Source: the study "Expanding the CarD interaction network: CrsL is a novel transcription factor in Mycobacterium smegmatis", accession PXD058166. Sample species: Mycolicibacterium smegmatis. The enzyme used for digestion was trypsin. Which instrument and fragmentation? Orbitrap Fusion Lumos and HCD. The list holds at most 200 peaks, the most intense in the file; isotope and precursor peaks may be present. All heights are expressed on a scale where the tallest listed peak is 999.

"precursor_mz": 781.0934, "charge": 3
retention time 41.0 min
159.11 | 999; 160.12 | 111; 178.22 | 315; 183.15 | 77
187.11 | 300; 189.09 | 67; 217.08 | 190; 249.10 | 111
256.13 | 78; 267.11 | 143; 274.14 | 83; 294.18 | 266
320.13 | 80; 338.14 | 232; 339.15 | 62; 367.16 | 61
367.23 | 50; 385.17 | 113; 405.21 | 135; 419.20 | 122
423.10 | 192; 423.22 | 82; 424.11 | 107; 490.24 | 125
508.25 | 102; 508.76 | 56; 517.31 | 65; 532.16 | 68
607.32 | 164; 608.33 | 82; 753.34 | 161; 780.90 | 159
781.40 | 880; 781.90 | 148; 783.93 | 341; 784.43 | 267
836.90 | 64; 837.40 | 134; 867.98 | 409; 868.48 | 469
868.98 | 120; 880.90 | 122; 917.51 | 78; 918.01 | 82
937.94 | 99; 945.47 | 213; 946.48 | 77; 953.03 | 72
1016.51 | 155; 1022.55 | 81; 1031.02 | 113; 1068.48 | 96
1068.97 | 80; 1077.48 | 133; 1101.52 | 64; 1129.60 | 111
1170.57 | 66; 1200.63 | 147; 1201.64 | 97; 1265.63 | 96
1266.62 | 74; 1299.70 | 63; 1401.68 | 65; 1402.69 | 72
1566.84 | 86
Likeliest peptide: EHAVAVPAPGLVAIAGGKYTTYR (prob. 99%)
Mass error: -0.3 ppm
Share of listed intensity explained: 39%
Bonds covered: 11 of 22
Source protein: Glycerol-3-phosphate dehydrogenase (MSMEG_1736, A0QT70)
Protein's organism: Mycolicibacterium smegmatis
Stretches of unproven order: E1-H2, P7-A8, P9-L11, G16-R23
Fragment annotation:
249.10	b2-H2O+
267.11	b2+
320.13	b3-H2O+
338.14	b3+
339.15	b3+ isotope
367.23	int VAVP
419.20	b4-H2O+
490.24	b5-H2O+
508.25	b5+
508.76	y9++
607.32	b6+
783.93	y15++
784.43	y15++ isotope
867.98	y17++
868.48	y17++ isotope
868.98	y17++ 2nd isotope
917.51	y18++
918.01	y18++ isotope
945.47	y8+
946.48	y8+ isotope
953.03	y19++
1016.51	y9+
1129.60	y10+
1200.63	y11+
1201.64	y11+ isotope
1299.70	y12+